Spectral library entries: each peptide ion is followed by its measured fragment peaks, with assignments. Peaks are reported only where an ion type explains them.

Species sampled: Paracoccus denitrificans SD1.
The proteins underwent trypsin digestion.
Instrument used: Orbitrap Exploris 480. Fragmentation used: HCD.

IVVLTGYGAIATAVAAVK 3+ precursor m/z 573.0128
-----
129.102[20.6] y1-H2O
130.086[6.7] y1-NH3
136.076[34.4] imm. Y
145.097[4.7] int. AT-CO
147.113[27.2] y1
155.081[14.3] int. AT-H2O
171.149[17.2] int. VV-CO
173.092[49.0] int. AT
185.165[86.8] a2
199.145[4.6] int. VV
213.160[73.3] b2
226.118[36.8] int. ATA-H2O
242.151[6.2] int. GAI
244.129[23.6] int. ATA
244.167[10.4] y5(2+)
246.181[7.2] y2
254.149[5.0] int. LTG-H2O
272.161[4.7] int. LTG
312.228[19.5] b3
313.187[14.6] int. GAIA
317.219[14.7] y3
343.199[6.3] int. ATAV
356.720[6.1] y8-H2O(2+)
388.258[24.1] y4
413.266[5.4] y9-H2O(2+)
487.324[26.1] y5
558.363[39.3] y6
583.385[5.3] b6
659.408[67.2] y7
712.433[11.9] y8-H2O
730.444[100.0] y8
785.456[6.1] b8-H2O
803.464[23.5] b8
825.523[5.0] y9-H2O
843.533[23.8] y9
856.492[7.3] b9-H2O
874.496[15.1] b9
953.588[3.9] y11-H2O
971.589[19.8] y11
-----
P(correct): 99%

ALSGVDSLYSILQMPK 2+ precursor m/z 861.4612
-----
129.102[10.9] y1-H2O
130.086[4.7] y1-NH3
136.076[25.2] imm. Y
145.061[6.0] int. SG
147.113[11.1] y1
157.134[66.6] a2
173.129[6.0] int. LS-CO
185.129[48.4] b2
201.123[9.6] int. LS
203.067[3.9] int. DS
226.155[7.5] y2-H2O
242.149[8.6] int. LQ
244.130[19.3] int. SGV
244.166[71.9] y2
254.150[13.1] b3-H2O
272.124[5.7] int. GVD
272.160[23.3] b3
311.171[23.8] b4-H2O
329.182[16.4] b4
359.156[30.0] int. SGVD
375.206[42.5] y3
400.256[27.5] a5
428.251[14.2] b5
442.266[5.5] int. SILQ
486.237[6.5] y4-NH3
503.266[21.5] y4
525.266[7.5] b6-H2O
543.276[8.6] b6
612.297[9.1] b7-H2O
616.349[35.8] y5
630.307[10.1] b7
729.435[15.8] y6
743.392[4.9] b8
816.465[56.1] y7
906.455[5.0] b9
979.528[100.0] y8
1088.562[4.8] b11-H2O
1092.615[27.8] y9
1179.647[37.1] y10
1276.658[6.0] y11-H2O
1277.633[4.8] y11-NH3
1294.671[91.1] y11
1393.734[11.7] y12
1450.765[17.2] y13
1537.791[24.6] y14
-----
P(correct): 99%

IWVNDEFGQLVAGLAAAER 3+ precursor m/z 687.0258
-----
143.118[6.7] int. VA-CO
159.092[3.3] imm. W
171.113[4.7] int. VA
175.119[11.5] y1
185.128[1.2] int. LA
185.165[4.2] int. LV-CO
186.087[10.6] int. GQ
205.098[1.0] int. FG
213.160[1.5] int. LV
228.135[3.8] int. VAG
230.078[1.3] int. ND
242.150[4.4] int. QL
272.176[8.6] a2
299.171[3.5] int. GQL
300.171[20.0] b2
304.162[1.3] y2
313.187[1.7] int. AGLA
329.145[1.4] int. VND
333.156[6.5] int. FGQ
341.217[1.3] int. QLV
358.172[1.4] y3-NH3
359.119[1.8] int. NDE
375.198[9.4] y3
399.237[4.0] b3
446.236[23.5] y4
458.188[1.5] int. VNDE
506.188[1.6] int. NDEF
513.280[3.1] b4
515.227[1.3] int. WVND
517.273[36.7] y5
628.307[3.7] b5
630.357[11.5] y6
739.337[1.3] b6-H2O
740.330[3.7] b6-NH3
757.350[11.7] b6
758.416[100.0] y8
857.485[37.0] y9
887.400[3.7] b7-NH3
904.419[8.5] b7
943.435[1.1] b8-H2O
961.439[4.1] b8
970.571[9.4] y10
1071.495[3.8] b9-H2O
1089.499[24.1] b9
1155.656[1.7] y12
1185.567[3.8] b10-NH3
1202.582[11.5] b10
-----
P(correct): 99%